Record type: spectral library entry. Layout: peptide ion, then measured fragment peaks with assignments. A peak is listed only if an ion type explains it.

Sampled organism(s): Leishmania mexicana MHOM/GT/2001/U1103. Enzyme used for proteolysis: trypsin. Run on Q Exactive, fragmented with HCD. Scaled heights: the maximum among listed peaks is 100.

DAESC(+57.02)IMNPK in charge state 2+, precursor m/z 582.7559
187.071|60 = b2
189.088|3 = int. ES-CO
199.071|9 = int. ES-H2O
201.087|6 = int. AE
212.102|2 = int. NP
217.082|5 = int. ES
217.136|4 = int. IM-CO
220.074|2 = int. SC(+57.02)-CO
226.155|19 = y2-H2O
244.165|100 = y2
245.132|4 = int. IM
246.091|6 = int. MN
246.127|18 = int. C(+57.02)I-CO
248.070|27 = int. SC(+57.02)
274.122|15 = int. C(+57.02)I
288.118|2 = a3
298.103|5 = b3-H2O
316.113|16 = b3
340.198|2 = y3-H2O
341.182|28 = y3-NH3
358.209|44 = y3
359.103|18 = int. ESC(+57.02)-H2O
359.174|5 = int. IMN
361.154|25 = int. SC(+57.02)I
377.112|5 = int. ESC(+57.02)
385.140|5 = b4-H2O
405.162|6 = int. C(+57.02)IM
472.224|6 = y4-NH3
489.248|48 = y4
492.196|7 = int. SC(+57.02)IM
563.176|2 = b5
602.333|29 = y5
762.364|23 = y6
849.396|36 = y7
960.428|5 = y8-H2O
978.445|12 = y8
Chance of being right: 99%

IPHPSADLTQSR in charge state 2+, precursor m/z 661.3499
330.192|10 = b3-H2O
348.203|19 = b3
371.157|3 = int. PSAD
547.274|3 = y10-H2O 2+
604.342|23 = y5
719.363|7 = y6
790.406|11 = y7
859.430|6 = y8-H2O
877.442|20 = y8
956.477|8 = y9-H2O
957.466|4 = y9-NH3
974.489|100 = y9
1111.545|15 = y10
Chance of being right: 99%

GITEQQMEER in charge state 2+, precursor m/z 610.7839
203.102|39 = int. TE-CO
213.087|9 = int. TE-H2O
215.139|9 = int. IT
231.097|27 = int. TE
254.150|26 = b3-H2O
257.124|13 = int. QQ
261.090|6 = int. ME
272.161|12 = b3
287.135|6 = y2-NH3
304.161|62 = y2
359.156|10 = int. TEQ
371.138|7 = int. QME-H2O
383.192|6 = b4-H2O
389.147|6 = int. QME
401.678|10 = y6-H2O 2+
433.204|35 = y3
487.212|4 = int. TEQQ
547.217|7 = y4-NH3
564.244|58 = y4
674.290|23 = y5-H2O
675.281|27 = y5-NH3
692.303|71 = y5
802.350|20 = y6-H2O
803.334|47 = y6-NH3
820.361|100 = y6
931.389|19 = y7-H2O
949.401|57 = y7
1033.424|6 = y8-NH3
1050.452|98 = y8
Chance of being right: 99%

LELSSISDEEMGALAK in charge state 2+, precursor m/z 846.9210
201.123|14 = y2-NH3
215.139|64 = a2
218.150|12 = y2
225.123|3 = b2-H2O
242.149|3 = int. GAL
243.134|100 = b2
245.077|2 = int. DE
260.108|2 = int. MGA
331.234|14 = y3
356.218|12 = b3
402.270|4 = y4
425.240|4 = b4-H2O
459.293|21 = y5
461.150|9 = int. SDEE
512.268|4 = b5-H2O
590.332|11 = y6
719.375|6 = y7
963.441|9 = y9
1050.477|44 = y10
1163.559|6 = y11
1337.622|12 = y13
Chance of being right: 99%